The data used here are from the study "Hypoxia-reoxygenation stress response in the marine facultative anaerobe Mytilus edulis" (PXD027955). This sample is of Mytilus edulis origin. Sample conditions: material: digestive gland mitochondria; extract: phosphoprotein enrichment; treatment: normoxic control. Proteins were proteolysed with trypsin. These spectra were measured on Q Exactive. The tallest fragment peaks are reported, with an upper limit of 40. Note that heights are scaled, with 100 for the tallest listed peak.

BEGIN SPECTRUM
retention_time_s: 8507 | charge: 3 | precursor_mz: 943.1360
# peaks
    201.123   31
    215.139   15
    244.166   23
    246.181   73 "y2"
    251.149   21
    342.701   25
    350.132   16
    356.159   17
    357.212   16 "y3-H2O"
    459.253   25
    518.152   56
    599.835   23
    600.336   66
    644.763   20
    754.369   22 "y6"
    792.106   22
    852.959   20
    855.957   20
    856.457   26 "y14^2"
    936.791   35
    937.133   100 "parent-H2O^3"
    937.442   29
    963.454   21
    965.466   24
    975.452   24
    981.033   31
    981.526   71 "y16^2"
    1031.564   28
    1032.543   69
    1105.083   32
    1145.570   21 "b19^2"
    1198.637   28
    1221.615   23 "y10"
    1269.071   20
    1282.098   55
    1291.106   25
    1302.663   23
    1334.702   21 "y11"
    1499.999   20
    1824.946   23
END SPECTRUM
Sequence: C(cam)KDDVFTHLYTLIVRPDN(deam)TYEVK [uncertain]
Observed mass: 2826.386 Da